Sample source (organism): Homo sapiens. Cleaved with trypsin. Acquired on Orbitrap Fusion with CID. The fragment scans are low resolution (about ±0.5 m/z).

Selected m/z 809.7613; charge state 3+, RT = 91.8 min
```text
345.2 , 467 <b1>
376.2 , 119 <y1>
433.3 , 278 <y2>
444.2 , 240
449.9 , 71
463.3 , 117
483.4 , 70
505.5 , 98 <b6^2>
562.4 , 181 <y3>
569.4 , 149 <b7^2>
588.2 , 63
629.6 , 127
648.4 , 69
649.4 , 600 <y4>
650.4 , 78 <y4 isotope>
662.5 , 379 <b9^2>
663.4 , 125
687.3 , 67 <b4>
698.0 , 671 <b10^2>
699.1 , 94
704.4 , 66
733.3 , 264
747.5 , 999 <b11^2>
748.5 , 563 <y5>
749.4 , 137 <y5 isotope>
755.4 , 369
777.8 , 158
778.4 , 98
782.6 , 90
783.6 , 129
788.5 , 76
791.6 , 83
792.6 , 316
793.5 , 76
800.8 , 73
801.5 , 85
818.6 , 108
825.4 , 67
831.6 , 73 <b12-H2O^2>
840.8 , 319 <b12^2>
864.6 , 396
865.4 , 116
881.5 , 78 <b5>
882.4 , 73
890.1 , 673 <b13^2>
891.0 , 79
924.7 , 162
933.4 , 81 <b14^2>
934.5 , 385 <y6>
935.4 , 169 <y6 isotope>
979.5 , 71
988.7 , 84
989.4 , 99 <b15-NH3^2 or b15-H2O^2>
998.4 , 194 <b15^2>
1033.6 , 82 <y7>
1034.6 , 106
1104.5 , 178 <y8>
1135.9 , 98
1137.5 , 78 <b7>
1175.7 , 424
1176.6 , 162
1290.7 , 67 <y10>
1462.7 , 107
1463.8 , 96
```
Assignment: (tmt)-DTIQH(cam)QQGEAVWVSEGK(tmt), probability 0.75
Neutral mass: 2426.262 Da